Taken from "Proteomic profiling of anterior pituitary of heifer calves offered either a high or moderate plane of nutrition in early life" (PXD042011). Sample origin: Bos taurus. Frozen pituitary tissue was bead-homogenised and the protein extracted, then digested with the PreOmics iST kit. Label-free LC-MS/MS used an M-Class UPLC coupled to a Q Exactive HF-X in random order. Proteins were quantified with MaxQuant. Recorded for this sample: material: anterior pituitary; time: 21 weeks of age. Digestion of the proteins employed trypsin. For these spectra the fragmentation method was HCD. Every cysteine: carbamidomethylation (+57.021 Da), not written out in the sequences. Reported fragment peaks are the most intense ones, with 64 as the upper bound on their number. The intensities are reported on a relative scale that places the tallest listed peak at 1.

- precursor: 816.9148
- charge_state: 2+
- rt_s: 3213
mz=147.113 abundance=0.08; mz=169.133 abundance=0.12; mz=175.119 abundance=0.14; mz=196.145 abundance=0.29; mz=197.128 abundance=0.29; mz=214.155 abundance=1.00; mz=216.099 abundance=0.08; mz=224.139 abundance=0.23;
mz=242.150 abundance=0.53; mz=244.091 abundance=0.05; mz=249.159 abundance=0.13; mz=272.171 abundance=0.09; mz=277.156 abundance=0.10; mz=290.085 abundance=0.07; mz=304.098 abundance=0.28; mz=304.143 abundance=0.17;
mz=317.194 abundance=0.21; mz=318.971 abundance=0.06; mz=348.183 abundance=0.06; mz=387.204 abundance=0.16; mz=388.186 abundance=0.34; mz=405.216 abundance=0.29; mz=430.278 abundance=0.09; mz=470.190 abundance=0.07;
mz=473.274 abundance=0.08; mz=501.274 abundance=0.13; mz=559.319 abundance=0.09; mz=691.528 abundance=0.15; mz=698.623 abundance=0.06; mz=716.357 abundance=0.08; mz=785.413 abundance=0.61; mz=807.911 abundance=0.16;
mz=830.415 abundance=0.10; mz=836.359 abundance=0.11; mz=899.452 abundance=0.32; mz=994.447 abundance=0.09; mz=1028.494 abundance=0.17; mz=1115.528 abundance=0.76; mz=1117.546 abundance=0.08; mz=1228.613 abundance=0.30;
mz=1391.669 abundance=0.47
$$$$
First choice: QIYLSENPEEIAAR (prob. 99%)
Modifications: none
Elemental formula: C71H113N19O25
Theoretical neutral mass: 1631.8155 Da
Matched intensity: 76%
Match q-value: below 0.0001
Protein: DCC-interacting protein 13-alpha (APPL1, A5PKI0)
Location: 376-389
Observed mass: 1631.815 Da
Interpreted peaks:
mz,ion
175.119,y1
214.155,a2
216.099,EN-CO internal
224.139,b2-H2O
242.150,b2
244.091,EN internal
249.159,IY-CO internal
277.156,IY internal
317.194,y3
387.204,b3-H2O
388.186,b3-NH3
405.216,b3
430.278,y4
470.190,ENPE internal
501.274,b4-NH3
559.319,y5
716.357,b6-H2O
785.413,y7
807.911,p-H2O^2+
830.415,b7-H2O
899.452,y8
1028.494,y9
1115.528,y10
1228.613,y11
1391.669,y12